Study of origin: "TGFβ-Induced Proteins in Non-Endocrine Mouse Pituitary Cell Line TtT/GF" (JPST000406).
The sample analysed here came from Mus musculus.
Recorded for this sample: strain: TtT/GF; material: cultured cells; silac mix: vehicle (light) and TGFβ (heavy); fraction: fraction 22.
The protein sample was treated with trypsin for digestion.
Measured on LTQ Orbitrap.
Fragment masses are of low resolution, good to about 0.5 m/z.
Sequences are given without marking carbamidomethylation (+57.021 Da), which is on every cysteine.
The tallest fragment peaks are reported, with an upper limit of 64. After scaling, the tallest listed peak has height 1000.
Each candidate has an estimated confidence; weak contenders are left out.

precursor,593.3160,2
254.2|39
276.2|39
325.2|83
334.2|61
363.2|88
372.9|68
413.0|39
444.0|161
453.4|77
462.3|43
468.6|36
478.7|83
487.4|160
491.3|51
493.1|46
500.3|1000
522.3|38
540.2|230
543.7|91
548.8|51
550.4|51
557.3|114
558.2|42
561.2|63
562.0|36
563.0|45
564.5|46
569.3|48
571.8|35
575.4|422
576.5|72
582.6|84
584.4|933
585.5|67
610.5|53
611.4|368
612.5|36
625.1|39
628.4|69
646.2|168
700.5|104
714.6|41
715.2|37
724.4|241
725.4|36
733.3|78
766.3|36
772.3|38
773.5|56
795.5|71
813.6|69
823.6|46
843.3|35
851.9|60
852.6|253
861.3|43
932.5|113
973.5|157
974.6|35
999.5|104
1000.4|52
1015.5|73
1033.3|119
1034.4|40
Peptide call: SVM(+15.99)GALASQATK(+6.02) (prob. 99%)
Modifications: oxidation on M3 and a heavy SILAC label on K12
Formula: C42[13C]6H86N14O18S
Precursor mass error: +0.7 ppm
Intensity explained: 74%
Bond coverage: 10 of 11
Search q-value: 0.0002
Stretches of unproven order: S1-V2
Marked peaks: 254.2 -> y2; 325.2 -> y3; 334.2 -> b3; 363.2 -> a4; 444.0 -> b5-H2O; 453.4 -> y4; 462.3 -> b5; 500.3 -> y10++; 522.3 -> y5-H2O; 540.2 -> y5; 557.3 -> b6-H2O; 558.2 -> b6-H2O isotope; 575.4 -> b6; 576.5 -> b6 isotope; 584.4 -> precursor-H2O++; 611.4 -> y6; 612.5 -> y6 isotope; 628.4 -> b7-H2O; 646.2 -> b7; 715.2 -> b8-H2O; 724.4 -> y7; 725.4 -> y7 isotope; 733.3 -> b8; 795.5 -> y8; 852.6 -> y9; 861.3 -> b9; 932.5 -> b10; 999.5 -> y10; 1000.4 -> y10 isotope; 1015.5 -> b11-H2O; 1033.3 -> b11; 1034.4 -> b11 isotope